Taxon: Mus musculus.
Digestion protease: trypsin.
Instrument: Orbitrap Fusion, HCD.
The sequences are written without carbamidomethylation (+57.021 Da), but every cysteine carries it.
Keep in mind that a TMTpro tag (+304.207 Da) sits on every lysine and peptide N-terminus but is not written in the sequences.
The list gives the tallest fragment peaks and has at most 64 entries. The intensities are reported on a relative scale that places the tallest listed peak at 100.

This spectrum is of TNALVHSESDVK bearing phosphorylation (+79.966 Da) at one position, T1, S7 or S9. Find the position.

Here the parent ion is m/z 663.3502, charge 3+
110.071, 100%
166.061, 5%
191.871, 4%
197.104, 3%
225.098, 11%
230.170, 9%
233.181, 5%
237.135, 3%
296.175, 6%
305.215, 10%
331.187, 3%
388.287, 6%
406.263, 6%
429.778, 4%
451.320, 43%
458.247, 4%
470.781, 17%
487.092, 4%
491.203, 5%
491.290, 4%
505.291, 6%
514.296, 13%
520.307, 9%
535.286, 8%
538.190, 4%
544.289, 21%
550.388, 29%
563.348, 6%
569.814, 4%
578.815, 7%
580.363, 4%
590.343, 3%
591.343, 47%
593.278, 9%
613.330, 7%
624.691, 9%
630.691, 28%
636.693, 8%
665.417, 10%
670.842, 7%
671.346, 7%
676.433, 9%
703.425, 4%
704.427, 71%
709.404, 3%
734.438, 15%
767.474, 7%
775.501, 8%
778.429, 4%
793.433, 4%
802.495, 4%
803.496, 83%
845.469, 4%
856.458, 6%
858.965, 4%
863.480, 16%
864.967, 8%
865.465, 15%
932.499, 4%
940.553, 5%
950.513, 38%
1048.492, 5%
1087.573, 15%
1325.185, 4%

Judged by b7(2+) at 514.296 and b8(2+) at 578.815, the fit is to S9 and not to S7. Take b3 at 591.343, b4 at 704.427 and b5 at 803.496: this evidence fits S9 and not T1. The modification resides on S9; written in full, TNALVHSES[Phospho]DVK.

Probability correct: 98%
Fragment assignments: imm H = 110.071; int HS-28 = 197.104; int HS = 225.098; int VH = 237.135; tag ion = 305.215; b1 = 406.263; y1 = 451.320; b6(2+) = 470.781; b7-18(2+) = 505.291; b7(2+) = 514.296; b2 = 520.307; y7-98(2+) = 544.289; y2 = 550.388; a3 = 563.348; b8-18(2+) = 569.814; b8(2+) = 578.815; b3 = 591.343; y7(2+) = 593.278; b9-98(2+) = 613.330; parent-98(3+) = 630.691; y3 = 665.417; b10-98(2+) = 670.842; b10-98(2+) 13C = 671.346; a4 = 676.433; b4 = 704.427; y4-98 = 734.438; a5 = 775.501; b5 = 803.496; y5-98 = 863.480; b6 = 940.553; y6-98 = 950.513; y6 = 1048.492; y7-98 = 1087.573